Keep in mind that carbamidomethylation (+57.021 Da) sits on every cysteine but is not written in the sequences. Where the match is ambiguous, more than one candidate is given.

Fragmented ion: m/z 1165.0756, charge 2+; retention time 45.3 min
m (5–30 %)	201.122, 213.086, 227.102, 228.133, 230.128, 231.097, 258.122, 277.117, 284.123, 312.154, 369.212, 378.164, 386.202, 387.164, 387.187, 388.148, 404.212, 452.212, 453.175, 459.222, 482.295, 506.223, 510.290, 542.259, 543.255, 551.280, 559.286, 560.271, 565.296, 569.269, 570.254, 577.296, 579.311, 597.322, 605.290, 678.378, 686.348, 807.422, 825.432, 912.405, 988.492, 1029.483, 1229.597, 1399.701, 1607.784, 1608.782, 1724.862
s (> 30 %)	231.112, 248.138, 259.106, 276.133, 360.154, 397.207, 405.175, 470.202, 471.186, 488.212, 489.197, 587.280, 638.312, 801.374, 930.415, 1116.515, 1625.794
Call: QFETVVPEGLLSVEYSFQEK (confident, 99%)
Modifications: none
Formula: C107H161N23O35
Calculated mass: 2328.1525 Da
Error: -6.8 ppm
Intensity explained: 69%
Bond coverage: 14 of 19
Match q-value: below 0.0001
Protein match: N-acetyltransferase domain-containing protein (Fjoh_0103, A5FNS4)
Location: 20-39
Protein's organism: Flavobacterium johnsoniae
Neutral mass: 2328.137 Da
Stretches of unproven order: Q1-F2, P7-E8, G9-L10, Q18-K20
Assignments: int. TV (201.122), int. ET-H2O (213.086), int. PE (227.102), int. ET (231.097), a2 (248.138), b2-H2O (258.122), b2-NH3 (259.106), b2 (276.133), int. FE (277.117), int. PEG (284.123), int. FET-H2O (360.154), int. FET (378.164), y3-H2O (386.202), b3-H2O (387.164), y3-NH3 (387.187), b3-NH3 (388.148), int. PEGL (397.207), y3 (404.212), b3 (405.175), b4-H2O (488.212), b4-NH3 (489.197), b4 (506.223), int. PEGLL (510.290), y4 (551.280), a5 (577.296), b5-H2O (587.280), int. PEGLLS (597.322), b5 (605.290), y5 (638.312), b6-H2O (686.348), y6 (801.374), y7-H2O (912.405), y7 (930.415), y8 (1029.483), y9 (1116.515), y10 (1229.597), y12 (1399.701), y14-H2O (1607.784), y14-NH3 (1608.782), y14 (1625.794), y15 (1724.862)

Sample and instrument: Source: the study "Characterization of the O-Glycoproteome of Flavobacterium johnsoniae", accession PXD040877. Taxonomy: Flavobacterium johnsoniae UW101. Experimental condition: strain: UW101; material: soluble fraction; extract: SDS-PAGE gel bands, trypsin digest. The sample was digested using trypsin. Instrument: Orbitrap Fusion Lumos.